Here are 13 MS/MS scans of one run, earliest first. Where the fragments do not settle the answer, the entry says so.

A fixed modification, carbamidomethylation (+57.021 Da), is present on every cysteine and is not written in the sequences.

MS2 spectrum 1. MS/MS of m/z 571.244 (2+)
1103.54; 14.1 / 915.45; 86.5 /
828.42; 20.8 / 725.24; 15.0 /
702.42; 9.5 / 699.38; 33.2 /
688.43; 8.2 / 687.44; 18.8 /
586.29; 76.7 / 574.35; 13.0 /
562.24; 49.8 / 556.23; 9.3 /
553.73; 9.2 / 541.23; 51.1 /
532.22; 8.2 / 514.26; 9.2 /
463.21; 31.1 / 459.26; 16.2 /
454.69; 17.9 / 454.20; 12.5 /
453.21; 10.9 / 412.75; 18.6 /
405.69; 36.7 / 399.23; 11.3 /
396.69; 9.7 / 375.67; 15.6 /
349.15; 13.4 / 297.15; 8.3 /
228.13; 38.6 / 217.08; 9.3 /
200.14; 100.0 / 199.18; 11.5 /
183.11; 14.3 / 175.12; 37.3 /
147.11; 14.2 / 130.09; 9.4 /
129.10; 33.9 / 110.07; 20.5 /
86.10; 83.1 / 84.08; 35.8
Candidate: no peptide assigned
Precursor neutral mass: 1140.473 Da

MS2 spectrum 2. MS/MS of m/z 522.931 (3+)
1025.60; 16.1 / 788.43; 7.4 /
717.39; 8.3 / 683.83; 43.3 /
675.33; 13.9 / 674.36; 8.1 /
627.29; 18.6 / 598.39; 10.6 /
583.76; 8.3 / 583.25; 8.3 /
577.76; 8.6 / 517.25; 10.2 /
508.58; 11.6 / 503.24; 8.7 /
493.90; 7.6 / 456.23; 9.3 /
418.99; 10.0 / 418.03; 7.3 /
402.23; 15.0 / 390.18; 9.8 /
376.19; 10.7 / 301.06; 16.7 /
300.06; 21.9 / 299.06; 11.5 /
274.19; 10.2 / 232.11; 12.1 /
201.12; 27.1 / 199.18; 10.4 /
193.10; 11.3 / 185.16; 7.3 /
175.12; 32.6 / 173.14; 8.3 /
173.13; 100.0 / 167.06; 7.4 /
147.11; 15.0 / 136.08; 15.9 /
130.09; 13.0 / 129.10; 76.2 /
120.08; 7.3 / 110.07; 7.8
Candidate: SILVAQEAAEDVKR, carrying a calcium ion in place of two protons (+37.947 Da) at an undetermined site (possible)
Precursor neutral mass: 1565.771 Da
Peak annotations: 173.13 -> a2; 175.12 -> y1; 201.12 -> b2; 456.23 -> y12+++; 517.25 -> precursor-NH3+++; 577.76 -> y10++; 627.29 -> y11++; 675.33 -> y12-NH3++; 683.83 -> y12++; 717.39 -> y6; 788.43 -> y7

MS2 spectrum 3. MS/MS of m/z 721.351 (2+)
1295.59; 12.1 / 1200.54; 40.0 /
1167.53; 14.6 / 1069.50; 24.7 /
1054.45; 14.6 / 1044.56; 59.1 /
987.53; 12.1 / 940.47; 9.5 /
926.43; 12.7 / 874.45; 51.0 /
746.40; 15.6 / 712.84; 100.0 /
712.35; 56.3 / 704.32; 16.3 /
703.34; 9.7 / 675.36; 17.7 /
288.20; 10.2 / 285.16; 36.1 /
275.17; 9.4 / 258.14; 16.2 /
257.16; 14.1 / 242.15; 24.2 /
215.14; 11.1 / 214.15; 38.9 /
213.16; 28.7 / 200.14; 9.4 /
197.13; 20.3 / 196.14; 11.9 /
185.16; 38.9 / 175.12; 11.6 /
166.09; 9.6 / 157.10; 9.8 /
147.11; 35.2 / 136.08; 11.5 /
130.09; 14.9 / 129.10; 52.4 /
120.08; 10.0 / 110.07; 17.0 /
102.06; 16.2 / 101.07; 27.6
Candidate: QLMEDAVSSALQK with a sodium ion in place of a proton (+21.982 Da); the site is not settled (probable)
Precursor neutral mass: 1440.687 Da
Peak annotations: 101.07 -> a1; 102.06 -> E immonium; 129.10 -> y1-H2O; 130.09 -> y1-NH3; 147.11 -> y1; 214.15 -> a2; 242.15 -> b2; 257.16 -> y2-H2O; 258.14 -> y2-NH3; 275.17 -> y2; 712.35 -> precursor-H2O++; 712.84 -> precursor-NH3++; 940.47 -> y9; 1054.45 -> b10; 1069.50 -> y10; 1167.53 -> b11; 1200.54 -> y11; 1295.59 -> b12

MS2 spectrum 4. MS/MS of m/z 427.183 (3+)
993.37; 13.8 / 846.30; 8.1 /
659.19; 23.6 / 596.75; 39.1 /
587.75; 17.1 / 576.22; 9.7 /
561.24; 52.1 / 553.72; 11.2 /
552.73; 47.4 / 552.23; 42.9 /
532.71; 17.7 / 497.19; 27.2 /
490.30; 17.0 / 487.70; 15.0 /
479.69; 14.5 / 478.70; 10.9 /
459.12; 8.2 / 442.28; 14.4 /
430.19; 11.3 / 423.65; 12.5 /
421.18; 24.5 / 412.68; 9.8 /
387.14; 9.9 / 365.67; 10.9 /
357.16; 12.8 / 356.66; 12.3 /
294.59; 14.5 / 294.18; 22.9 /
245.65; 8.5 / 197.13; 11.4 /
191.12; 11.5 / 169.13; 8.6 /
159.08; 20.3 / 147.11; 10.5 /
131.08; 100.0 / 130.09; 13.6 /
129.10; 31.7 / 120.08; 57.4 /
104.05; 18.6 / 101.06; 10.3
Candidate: SAFDEAMPVFK + a calcium ion in place of two protons (+37.947 Da) (site open) (probable)
Precursor neutral mass: 1278.527 Da
Peak annotations: 104.05 -> M immonium; 120.08 -> F immonium; 129.10 -> y1-H2O; 130.09 -> y1-NH3; 131.08 -> a2; 147.11 -> y1; 159.08 -> b2; 197.13 -> y3++; 245.65 -> y4++; 294.18 -> y2; 421.18 -> precursor-H2O+++; 430.19 -> y7++; 478.70 -> y8-H2O++; 487.70 -> y8++; 490.30 -> y4; 552.23 -> y9-H2O++; 552.73 -> y9-NH3++; 561.24 -> y9++; 587.75 -> y10-H2O++; 596.75 -> y10++; 659.19 -> b6

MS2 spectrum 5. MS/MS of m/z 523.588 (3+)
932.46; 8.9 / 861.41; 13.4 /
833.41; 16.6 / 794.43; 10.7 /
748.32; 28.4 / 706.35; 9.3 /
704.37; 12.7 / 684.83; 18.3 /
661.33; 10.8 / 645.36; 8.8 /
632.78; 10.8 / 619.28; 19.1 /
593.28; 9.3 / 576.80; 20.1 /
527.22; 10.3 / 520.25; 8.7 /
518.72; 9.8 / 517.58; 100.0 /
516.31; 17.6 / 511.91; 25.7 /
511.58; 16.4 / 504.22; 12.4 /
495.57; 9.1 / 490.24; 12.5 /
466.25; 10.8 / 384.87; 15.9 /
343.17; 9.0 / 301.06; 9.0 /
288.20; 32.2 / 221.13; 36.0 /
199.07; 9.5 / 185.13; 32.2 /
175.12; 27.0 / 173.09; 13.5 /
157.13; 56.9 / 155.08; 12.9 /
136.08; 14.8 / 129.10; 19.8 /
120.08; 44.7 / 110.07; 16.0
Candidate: EASEIGSIVEVEIR, carrying a calcium ion in place of two protons (+37.947 Da) at an undetermined site (possible)
Precursor neutral mass: 1567.742 Da
Peak annotations: 173.09 -> a2; 175.12 -> y1; 288.20 -> y2; 516.31 -> y4; 517.58 -> precursor-H2O+++; 520.25 -> y9++; 576.80 -> y10++; 684.83 -> y12++

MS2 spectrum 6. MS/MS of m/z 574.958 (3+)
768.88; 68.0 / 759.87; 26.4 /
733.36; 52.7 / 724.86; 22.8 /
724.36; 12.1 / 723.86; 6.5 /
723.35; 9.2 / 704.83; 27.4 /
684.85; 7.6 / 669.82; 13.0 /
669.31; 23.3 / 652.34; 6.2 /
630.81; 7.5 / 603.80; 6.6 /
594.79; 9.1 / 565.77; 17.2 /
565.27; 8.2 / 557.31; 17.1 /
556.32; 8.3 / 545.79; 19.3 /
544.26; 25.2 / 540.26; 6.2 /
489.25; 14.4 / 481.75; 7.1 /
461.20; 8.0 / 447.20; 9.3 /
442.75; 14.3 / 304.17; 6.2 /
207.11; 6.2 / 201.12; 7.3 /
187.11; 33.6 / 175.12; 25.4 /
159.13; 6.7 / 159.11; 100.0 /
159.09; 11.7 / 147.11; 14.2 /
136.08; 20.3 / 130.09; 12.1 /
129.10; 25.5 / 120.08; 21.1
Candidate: no reliable match
Precursor neutral mass: 1721.852 Da

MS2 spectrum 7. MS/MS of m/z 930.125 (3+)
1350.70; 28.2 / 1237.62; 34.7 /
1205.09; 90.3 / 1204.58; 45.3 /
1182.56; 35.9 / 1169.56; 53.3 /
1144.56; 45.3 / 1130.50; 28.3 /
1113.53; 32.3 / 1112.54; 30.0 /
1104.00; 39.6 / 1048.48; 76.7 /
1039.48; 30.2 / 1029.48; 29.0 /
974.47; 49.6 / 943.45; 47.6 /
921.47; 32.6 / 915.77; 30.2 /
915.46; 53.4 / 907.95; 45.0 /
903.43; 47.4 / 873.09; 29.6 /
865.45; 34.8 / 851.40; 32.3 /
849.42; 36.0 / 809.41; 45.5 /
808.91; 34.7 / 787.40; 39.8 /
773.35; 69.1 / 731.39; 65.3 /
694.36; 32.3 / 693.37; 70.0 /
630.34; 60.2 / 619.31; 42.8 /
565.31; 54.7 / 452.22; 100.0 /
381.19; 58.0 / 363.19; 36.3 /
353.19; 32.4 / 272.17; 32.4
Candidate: TAAHAIQPDIAFGVDVGIAGDTPGISEK + a potassium ion in place of a proton (+37.956 Da) (site open) (possible)
Precursor neutral mass: 2787.353 Da
Peak annotations: 353.19 -> a4; 363.19 -> y3; 381.19 -> b4; 452.22 -> b5; 565.31 -> b6; 630.34 -> y6; 693.37 -> b7; 731.39 -> y7; 773.35 -> b15++; 851.40 -> b17++; 903.43 -> y9; 907.95 -> b18++; 943.45 -> b19++; 974.47 -> y10; 1029.48 -> b21++; 1039.48 -> y21-H2O++; 1048.48 -> y21++; 1104.00 -> y22-NH3++; 1112.54 -> y22++; 1144.56 -> y12; 1204.58 -> y24++; 1205.09 -> b25-NH3++

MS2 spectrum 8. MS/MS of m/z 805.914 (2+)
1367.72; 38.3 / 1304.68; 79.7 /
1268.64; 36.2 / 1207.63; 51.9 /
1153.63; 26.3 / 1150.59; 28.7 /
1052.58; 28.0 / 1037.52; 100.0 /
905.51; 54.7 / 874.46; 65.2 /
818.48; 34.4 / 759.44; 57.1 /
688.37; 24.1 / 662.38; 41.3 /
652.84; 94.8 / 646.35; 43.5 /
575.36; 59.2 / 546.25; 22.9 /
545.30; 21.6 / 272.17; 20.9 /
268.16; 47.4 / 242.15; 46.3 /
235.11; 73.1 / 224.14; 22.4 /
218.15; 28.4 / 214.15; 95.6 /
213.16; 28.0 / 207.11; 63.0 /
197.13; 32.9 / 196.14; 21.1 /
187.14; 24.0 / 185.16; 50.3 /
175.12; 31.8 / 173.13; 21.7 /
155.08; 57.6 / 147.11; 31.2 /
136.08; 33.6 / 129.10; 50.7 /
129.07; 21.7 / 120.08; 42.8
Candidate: SFAPGLYDLTELQR isolated at M+1 (confident)
Modified residues: none; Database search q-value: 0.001; Precursor neutral mass: 1609.813 Da (M+1 peak)
Peak annotations: 120.08 -> F immonium; 136.08 -> Y immonium; 155.08 -> PG internal; 175.12 -> y1; 207.11 -> a2; 214.15 -> LQ-CO internal; 235.11 -> b2; 242.15 -> LQ internal; 268.16 -> PGL internal; 545.30 -> y4; 646.35 -> y5; 652.84 -> y11++; 688.37 -> y12++; 759.44 -> y6; 874.46 -> y7; 1037.52 -> y8; 1207.63 -> y10; 1304.68 -> y11

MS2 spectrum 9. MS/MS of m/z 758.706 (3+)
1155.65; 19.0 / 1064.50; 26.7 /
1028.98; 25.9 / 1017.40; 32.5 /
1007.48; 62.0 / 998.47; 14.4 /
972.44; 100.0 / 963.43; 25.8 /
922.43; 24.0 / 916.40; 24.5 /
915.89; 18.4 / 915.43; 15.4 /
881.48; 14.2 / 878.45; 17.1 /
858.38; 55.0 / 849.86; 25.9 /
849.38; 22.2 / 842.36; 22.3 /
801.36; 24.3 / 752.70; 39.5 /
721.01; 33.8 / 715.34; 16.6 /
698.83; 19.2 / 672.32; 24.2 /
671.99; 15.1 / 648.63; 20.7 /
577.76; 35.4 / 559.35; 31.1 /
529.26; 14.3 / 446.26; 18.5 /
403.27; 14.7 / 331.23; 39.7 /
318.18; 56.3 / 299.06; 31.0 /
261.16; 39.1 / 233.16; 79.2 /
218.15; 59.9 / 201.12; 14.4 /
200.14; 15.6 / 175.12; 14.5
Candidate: LFGLKNPSSGDIEGFDIDIAK + a potassium ion in place of a proton (+37.956 Da) (site open) (probable)
Precursor neutral mass: 2273.096 Da
Peak annotations: 200.14 -> y2-H2O; 201.12 -> y2-NH3; 218.15 -> y2; 233.16 -> a2; 261.16 -> b2; 318.18 -> b3; 331.23 -> y3; 446.26 -> y4; 559.35 -> y5; 577.76 -> b11++; 671.99 -> y19+++; 672.32 -> y19+++ iso1; 698.83 -> b13++; 721.01 -> y20+++; 752.70 -> precursor-H2O+++; 801.36 -> y15++; 849.38 -> b16-H2O++; 849.86 -> b16-NH3++; 858.38 -> b16++; 878.45 -> y8; 922.43 -> y17++; 963.43 -> b18-H2O++; 972.44 -> b18++; 998.47 -> y19-H2O++; 1007.48 -> y19++; 1028.98 -> b19++; 1064.50 -> b20++

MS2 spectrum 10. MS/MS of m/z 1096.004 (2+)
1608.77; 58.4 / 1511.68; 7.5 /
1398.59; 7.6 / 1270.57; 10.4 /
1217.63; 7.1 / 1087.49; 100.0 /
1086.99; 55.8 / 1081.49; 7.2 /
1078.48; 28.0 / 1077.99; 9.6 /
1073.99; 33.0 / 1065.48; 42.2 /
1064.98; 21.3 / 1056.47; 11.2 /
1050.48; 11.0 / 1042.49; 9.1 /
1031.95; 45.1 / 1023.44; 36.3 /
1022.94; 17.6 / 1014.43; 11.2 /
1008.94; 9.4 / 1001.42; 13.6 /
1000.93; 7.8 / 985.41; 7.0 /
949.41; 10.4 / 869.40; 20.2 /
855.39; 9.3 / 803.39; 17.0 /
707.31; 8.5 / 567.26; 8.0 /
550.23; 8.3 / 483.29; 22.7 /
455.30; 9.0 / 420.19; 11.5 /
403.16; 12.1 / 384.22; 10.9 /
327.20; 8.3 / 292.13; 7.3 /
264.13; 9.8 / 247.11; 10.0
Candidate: QYQFILSQYNLTAECFK with a potassium ion in place of a proton (+37.956 Da); the site is not settled (possible)
Precursor neutral mass: 2189.993 Da
Peak annotations: 264.13 -> a2; 292.13 -> b2; 403.16 -> b3-NH3; 420.19 -> b3; 550.23 -> b4-NH3; 567.26 -> b4; 1023.44 -> y16-NH3++; 1086.99 -> precursor-H2O++; 1087.49 -> precursor-NH3++; 1398.59 -> y11; 1511.68 -> y12

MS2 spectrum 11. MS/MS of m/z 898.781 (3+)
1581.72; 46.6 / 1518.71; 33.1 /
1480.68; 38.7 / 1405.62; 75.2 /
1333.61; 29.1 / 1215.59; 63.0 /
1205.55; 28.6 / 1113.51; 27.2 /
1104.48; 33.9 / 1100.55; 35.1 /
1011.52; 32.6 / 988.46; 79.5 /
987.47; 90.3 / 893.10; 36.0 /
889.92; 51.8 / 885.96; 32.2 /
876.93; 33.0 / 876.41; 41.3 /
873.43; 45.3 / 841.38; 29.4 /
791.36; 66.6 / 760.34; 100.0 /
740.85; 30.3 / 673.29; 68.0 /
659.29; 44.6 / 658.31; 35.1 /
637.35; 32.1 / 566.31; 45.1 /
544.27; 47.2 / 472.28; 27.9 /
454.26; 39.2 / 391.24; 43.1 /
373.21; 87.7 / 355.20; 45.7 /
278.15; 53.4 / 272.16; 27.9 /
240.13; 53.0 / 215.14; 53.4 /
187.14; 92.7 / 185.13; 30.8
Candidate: VSALTPSTVASDM[Oxidation]SIDLNLTDGNPEK isolated at M+3 (probable)
Modified residues: oxidation on M13; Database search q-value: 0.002; Precursor neutral mass: 2693.321 Da (M+3 peak)
Peak annotations: 240.13 -> b3-H2O; 272.16 -> SAL internal; 355.20 -> y3-H2O; 373.21 -> y3; 454.26 -> b5-H2O; 472.28 -> b5; 544.27 -> y5; 659.29 -> y6; 760.34 -> y7; 873.43 -> y8; 987.47 -> y9; 1100.55 -> y10; 1215.59 -> y11

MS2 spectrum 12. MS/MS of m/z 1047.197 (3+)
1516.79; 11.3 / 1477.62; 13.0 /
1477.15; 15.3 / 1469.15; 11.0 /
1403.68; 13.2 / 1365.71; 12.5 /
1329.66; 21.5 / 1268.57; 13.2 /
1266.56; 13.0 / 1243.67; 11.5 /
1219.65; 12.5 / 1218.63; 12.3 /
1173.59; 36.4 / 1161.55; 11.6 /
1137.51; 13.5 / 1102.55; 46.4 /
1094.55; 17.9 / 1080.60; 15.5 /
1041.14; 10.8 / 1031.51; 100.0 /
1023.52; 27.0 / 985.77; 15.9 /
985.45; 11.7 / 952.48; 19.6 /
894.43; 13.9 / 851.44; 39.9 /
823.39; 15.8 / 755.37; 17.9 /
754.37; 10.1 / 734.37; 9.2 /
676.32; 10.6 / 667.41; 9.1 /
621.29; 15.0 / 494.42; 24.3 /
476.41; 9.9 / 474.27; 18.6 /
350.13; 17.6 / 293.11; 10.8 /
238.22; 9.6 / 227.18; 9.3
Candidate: VLLPMINEAVYCIYEGVAAPEAIDEVMK isolated at M+2 (probable)
Modified residues: only the fixed ones; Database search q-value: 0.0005; Precursor neutral mass: 3138.569 Da (M+2 peak)
Peak annotations: 350.13 -> YEG internal; 621.29 -> y5; 667.41 -> b6; 734.37 -> y6; 1031.51 -> y9; 1080.60 -> b10; 1102.55 -> y10; 1173.59 -> y11; 1243.67 -> b11; 1329.66 -> y13; 1403.68 -> b12; 1516.79 -> b13

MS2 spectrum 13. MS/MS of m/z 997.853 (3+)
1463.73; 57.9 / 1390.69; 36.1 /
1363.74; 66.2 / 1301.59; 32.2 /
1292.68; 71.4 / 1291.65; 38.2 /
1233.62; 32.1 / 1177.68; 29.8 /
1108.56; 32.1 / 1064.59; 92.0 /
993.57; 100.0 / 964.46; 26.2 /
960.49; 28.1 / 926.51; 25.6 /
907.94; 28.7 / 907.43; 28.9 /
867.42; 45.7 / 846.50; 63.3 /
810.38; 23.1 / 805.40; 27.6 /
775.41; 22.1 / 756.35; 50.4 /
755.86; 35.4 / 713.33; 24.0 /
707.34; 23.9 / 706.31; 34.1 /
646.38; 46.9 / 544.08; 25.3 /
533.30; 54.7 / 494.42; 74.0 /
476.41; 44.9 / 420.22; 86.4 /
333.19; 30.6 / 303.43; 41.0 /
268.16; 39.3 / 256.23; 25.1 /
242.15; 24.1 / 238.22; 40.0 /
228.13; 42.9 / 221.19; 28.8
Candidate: NIVGTHTPYTLDDTVADLAFSLILSSAR isolated at M+1 (probable)
Modified residues: none; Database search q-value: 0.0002; Precursor neutral mass: 2990.537 Da (M+1 peak)
Peak annotations: 228.13 -> b2; 333.19 -> y3; 420.22 -> y4; 533.30 -> y5; 646.38 -> y6; 755.86 -> b14-H2O++; 756.35 -> b14-NH3++; 805.40 -> b15-H2O++; 846.50 -> y8; 907.43 -> b17++; 993.57 -> y9; 1064.59 -> y10; 1177.68 -> y11; 1363.74 -> y13

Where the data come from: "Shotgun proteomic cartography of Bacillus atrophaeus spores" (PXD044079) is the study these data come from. The sample material stems from Bacillus atrophaeus ATCC 9372. Spore proteins briefly migrated on SDS-PAGE, excised as a single band, trypsin digested, and analysed by LC-MS/MS on a Q Exactive HF. Recorded for this sample: strain: ATCC 9372; material: spores; extract: SDS-PAGE single band, trypsin digest. The digesting enzyme was trypsin. Analysis was carried out on Q Exactive HF.